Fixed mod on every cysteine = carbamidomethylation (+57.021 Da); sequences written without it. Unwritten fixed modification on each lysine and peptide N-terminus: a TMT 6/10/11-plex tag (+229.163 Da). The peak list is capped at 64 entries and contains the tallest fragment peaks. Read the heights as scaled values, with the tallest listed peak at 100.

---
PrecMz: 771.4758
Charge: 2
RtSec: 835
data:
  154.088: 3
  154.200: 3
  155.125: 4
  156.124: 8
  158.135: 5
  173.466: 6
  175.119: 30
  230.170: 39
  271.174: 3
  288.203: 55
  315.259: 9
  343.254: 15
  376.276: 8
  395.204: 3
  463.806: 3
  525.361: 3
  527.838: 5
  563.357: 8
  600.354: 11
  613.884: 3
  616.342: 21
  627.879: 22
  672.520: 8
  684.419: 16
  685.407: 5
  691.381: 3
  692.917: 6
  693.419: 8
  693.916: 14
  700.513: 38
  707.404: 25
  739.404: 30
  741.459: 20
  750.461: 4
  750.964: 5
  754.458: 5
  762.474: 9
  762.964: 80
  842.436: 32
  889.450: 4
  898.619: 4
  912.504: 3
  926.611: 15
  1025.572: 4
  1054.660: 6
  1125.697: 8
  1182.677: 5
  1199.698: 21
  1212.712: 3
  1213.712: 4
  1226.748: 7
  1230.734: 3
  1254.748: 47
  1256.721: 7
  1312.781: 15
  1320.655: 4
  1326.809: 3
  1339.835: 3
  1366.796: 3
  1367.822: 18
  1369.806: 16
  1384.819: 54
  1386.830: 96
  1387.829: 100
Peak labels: parent-17^2 at 762.964, y2 at 288.203, b7 at 1254.748, tag ion at 230.170, b2 at 700.513, y7 at 842.436, y1 at 175.119, b7^2 at 627.879, y8 at 1199.698, y5 at 616.342, b8 at 1367.822, b8^2 at 684.419, b1 at 343.254, b4 at 926.611, y8^2 at 600.354, a1 at 315.259, parent-18^2 at 762.474, b6^2 at 563.357, a2 at 672.520, b6 at 1125.697, a7 at 1226.748, b5 at 1054.660, b5^2 at 527.838, y8-17 at 1182.677, a4 at 898.619, a8 at 1339.835, y2-17 at 271.174, b4^2 at 463.806
Peptide matches: {"IKPEQAELR": "99%"}
Theoretical neutral mass: 1540.9343 Da | Mass error: +1.8 ppm | Explained intensity: 52% | Cleavages seen: 7 of 8 | Neutral mass: 1540.937 Da | Specificity: one end was not made by the enzyme | Residues whose order the peaks leave open: P3-E4

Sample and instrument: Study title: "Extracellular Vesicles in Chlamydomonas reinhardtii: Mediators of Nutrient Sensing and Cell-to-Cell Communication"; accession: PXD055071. The analysed material came from Chlamydomonas reinhardtii. Digestion enzyme: trypsin. Measured on Orbitrap Fusion (HCD).